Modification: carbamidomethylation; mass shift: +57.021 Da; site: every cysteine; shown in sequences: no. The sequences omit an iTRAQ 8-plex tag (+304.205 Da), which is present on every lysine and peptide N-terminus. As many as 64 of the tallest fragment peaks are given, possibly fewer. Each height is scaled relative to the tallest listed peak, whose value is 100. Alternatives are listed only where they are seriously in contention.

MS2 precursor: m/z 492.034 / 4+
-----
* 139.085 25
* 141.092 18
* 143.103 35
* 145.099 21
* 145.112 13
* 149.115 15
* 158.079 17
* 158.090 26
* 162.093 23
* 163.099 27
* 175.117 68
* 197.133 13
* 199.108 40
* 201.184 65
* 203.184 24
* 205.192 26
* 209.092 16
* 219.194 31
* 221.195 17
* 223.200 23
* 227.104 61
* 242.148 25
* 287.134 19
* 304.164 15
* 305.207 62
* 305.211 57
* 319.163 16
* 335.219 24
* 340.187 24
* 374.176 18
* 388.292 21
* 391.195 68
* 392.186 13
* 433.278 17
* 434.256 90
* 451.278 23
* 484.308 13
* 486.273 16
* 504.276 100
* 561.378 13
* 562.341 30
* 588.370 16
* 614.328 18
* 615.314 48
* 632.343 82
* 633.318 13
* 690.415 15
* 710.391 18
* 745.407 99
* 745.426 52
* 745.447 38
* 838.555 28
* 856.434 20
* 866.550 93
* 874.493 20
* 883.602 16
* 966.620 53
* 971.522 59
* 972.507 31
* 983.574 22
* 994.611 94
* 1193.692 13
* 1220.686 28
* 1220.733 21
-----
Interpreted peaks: 504.276 y4, 994.611 b3, 866.550 b2, 434.256 b1, 632.343 y5, 391.195 y3, 175.117 y1, 227.104 internal-PE, 971.522 y8, 966.620 a3, 745.426 y6, 615.314 y5-NH3, 199.108 internal-PE-CO, 838.555 a2, 158.090 y1-NH3, 242.148 internal-LQ, 340.187 internal-PEL, 1220.733 b5, 287.134 y2-NH3, 614.328 y5-H2O, 486.273 y4-H2O, 209.092 internal-PE-H2O, 304.164 y2
Best match: EKQPELQISER (0.99)
Formula: C71[13C]14H145N23[15N]2O27
Source protein: Deoxynucleoside triphosphate triphosphohydrolase SAMHD1 (SAMHD1, A0ABI8AJ15)
Position in protein: 184-194
Precursor neutral mass: 1964.107 Da
Order not shown by the fragments: P4-E5

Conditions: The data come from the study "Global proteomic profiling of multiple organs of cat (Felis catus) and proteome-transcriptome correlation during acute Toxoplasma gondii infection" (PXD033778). The sample derives from Felis catus. Conditions of this sample: time: 7 days post-infection. The protease here was trypsin. Spectra from TripleTOF 5600.